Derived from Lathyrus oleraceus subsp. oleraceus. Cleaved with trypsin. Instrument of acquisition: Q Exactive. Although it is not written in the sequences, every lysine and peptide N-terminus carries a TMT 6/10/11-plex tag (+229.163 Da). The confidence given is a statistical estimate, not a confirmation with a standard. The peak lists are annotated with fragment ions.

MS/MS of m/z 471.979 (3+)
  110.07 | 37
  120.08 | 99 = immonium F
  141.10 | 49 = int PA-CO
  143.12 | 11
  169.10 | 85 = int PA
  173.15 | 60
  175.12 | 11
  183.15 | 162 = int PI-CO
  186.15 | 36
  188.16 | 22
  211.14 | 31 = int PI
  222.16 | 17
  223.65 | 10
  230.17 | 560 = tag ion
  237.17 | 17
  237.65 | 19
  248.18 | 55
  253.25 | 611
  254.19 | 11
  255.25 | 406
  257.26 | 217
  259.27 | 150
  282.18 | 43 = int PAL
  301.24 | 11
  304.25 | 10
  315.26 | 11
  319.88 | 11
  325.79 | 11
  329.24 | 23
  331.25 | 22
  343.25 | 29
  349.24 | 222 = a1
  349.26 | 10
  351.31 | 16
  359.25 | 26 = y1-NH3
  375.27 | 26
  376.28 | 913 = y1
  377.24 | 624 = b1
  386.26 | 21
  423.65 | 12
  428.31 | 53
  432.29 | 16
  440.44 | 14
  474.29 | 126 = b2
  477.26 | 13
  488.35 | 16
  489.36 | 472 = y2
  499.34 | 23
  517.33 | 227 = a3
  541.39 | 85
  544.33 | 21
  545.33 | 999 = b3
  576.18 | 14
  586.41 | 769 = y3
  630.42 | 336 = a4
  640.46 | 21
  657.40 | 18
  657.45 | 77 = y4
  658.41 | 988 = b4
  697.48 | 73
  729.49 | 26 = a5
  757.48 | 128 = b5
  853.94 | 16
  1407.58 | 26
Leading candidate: FPALVAPIK
Match confidence: almost certain, 99%
Also possible: none in contention
Formula: C64[13C]8H118N12[15N]2O14; Bonds covered: 8 of 8; Source protein: glycine--tRNA ligase (KIW84_036266, A0A9D4Y4F8); Residues: 599-607; Organism: Pisum sativum; Neutral mass: 1412.915 Da; Order not fixed by the main ion series: none